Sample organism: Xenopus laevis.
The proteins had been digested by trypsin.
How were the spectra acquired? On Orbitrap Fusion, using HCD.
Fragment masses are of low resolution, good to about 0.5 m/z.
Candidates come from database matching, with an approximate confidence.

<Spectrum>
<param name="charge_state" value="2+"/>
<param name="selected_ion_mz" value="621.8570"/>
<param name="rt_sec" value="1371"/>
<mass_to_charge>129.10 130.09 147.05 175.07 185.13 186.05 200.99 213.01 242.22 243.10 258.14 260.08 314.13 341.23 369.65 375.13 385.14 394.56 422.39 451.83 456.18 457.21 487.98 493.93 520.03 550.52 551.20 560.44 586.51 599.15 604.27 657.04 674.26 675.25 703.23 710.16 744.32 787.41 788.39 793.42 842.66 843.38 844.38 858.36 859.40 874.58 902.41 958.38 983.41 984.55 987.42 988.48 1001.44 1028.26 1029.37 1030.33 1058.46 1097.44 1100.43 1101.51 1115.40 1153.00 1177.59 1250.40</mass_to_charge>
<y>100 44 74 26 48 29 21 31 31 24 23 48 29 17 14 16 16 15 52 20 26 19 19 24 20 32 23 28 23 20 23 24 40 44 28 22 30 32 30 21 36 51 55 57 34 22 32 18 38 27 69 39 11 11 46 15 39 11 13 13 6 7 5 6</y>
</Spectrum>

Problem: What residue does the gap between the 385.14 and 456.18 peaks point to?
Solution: A residue mass of 71.04, that of alanine (A), matches the observed gap of 71.04.

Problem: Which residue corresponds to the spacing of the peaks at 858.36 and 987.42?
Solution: Gap: 129.06 | Match: glutamate (E) | Residue mass: 129.04

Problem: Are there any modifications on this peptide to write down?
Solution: No.

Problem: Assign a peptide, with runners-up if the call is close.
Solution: AAIEALNGKDIK
P(correct): 99%

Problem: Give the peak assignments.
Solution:
147.05: y1
260.08: y2
375.13: y3
560.44: y5
674.26: y6
787.41: y7
858.36: y8
987.42: y9
1100.43: y10
586.51: y11^2
385.14: b4
456.18: b5
983.41: b10
551.20: b6-18
859.40: y8+i
984.55: b10+i
988.48: y9+i

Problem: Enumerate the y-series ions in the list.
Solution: y1, y2, y3, y5, y6, y7, y8, y9, y10 and y11.

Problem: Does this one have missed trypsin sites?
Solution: Yes, 1: after K9.